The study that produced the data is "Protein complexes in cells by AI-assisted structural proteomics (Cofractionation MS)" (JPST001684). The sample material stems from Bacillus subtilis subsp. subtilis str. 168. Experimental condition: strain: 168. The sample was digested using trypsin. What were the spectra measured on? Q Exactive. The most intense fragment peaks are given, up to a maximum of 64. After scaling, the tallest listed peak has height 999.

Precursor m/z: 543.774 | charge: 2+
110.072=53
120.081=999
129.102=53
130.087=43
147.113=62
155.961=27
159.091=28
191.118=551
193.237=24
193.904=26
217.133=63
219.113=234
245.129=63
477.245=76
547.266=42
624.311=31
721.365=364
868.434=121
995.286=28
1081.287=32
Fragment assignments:
147.113	y1 +K
477.245	y4 +SGW
624.311	y5 +F
721.365	y6 +P
868.434	y7 +F
219.113	b2 +AF
129.102	y1-H2O
130.087	y1-NH3
191.118	a2
217.133	internal-FP-CO
245.129	internal-FP
120.081	imm F
159.091	imm W
Proposed peptide: AFFPFSGWK
Est. probability: 99%
Elemental formula: C57H71N11O11; Theoretical neutral mass: 1085.5335 Da; Share of listed intensity explained: 92%; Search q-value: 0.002; Protein: Malonate-semialdehyde dehydrogenase (iolA, P42412); Location: 445-453; Organism: Bacillus subtilis; Termini: one end was not made by the enzyme; Residues the ladder does not order: A1-F2, S6-W8